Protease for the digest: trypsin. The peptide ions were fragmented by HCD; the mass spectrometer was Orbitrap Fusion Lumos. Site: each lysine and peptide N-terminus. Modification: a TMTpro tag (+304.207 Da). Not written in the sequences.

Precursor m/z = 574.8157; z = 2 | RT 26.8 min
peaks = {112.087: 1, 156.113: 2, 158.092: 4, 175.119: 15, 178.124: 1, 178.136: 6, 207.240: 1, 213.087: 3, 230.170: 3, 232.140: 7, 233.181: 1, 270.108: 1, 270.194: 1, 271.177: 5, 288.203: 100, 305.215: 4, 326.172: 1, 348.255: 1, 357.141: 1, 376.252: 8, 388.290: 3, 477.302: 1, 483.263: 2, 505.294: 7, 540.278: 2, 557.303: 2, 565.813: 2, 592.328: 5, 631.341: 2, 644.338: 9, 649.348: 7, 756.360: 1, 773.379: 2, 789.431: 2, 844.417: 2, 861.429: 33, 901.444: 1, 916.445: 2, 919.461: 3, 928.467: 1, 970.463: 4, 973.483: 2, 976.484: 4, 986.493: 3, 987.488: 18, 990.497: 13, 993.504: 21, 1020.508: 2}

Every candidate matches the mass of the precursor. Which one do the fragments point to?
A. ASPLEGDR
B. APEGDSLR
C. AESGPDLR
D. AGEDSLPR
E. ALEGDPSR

Answer: C

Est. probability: 99%
Fragment assignments: 175.119 y1+, 288.203 y2+, 557.303 y5+, 644.338 y6+, 773.379 y7+, 376.252 b1+, 505.294 b2+, 592.328 b3+, 649.348 b4+, 861.429 b6+, 158.092 y1-NH3+, 270.194 y2-H2O+, 271.177 y2-NH3+, 540.278 y5-NH3+, 756.360 y7-NH3+, 631.341 b4-H2O+, 348.255 a1+, 477.302 a2+, 565.813 precursor-H2O++, 213.087 internal-PD, 270.108 internal-GPD, 326.172 internal-PDL, 357.141 internal-SGPD, 112.087 imm(R-NH3), 305.215 cleaved tag